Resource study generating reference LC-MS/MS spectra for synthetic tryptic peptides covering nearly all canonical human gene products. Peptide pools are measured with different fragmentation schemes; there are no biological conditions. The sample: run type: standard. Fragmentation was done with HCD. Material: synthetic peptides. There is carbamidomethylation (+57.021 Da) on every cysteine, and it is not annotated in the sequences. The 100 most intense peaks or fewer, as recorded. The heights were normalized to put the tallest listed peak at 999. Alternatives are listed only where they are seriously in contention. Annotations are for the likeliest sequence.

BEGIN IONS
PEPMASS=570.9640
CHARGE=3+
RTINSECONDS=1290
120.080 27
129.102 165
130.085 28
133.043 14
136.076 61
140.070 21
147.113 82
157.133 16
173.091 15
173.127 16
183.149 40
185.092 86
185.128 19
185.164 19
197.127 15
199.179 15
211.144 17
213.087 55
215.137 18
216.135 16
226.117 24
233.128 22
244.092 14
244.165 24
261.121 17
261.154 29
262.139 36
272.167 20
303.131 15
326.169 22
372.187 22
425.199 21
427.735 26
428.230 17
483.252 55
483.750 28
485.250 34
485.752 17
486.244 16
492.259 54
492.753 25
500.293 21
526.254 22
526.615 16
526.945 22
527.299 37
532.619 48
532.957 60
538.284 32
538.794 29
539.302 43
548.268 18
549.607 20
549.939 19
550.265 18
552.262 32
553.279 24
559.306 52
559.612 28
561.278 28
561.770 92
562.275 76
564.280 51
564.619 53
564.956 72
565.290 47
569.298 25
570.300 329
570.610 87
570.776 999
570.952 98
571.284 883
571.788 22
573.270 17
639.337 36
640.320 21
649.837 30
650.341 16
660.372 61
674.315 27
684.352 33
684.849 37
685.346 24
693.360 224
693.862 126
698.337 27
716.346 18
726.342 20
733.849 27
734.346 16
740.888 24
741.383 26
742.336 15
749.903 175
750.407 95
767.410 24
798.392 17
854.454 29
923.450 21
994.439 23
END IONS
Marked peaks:
129.102 → y1-H2O
130.085 → y1-NH3
147.113 → y1
185.092 → a2
213.087 → b2
226.117 → internal PGA
261.154 → y2
326.169 → b3
372.187 → y3-NH3
486.244 → y9-NH3++
526.254 → b10++
532.619 → y15+++
532.957 → y15+++ 13C
564.956 → parent-H2O+++
565.290 → parent-H2O+++ 13C
569.298 → b5
649.837 → y12++
650.341 → y12++ 13C
660.372 → y6
684.352 → y13-H2O++
684.849 → y13-NH3++
685.346 → y13-NH3++ 13C
693.360 → y13++
693.862 → y13++ 13C
740.888 → y14-H2O++
741.383 → y14-NH3++
749.903 → y14++
750.407 → y14++ 13C
923.450 → b9
Proposed sequence: DPLSRPGAEQTGIQNK
Estimated confidence: 99%
Runners-up: n/a
Modified residues: none
Molecular formula: C71H119N23O26
Calculated mass: 1709.8697 Da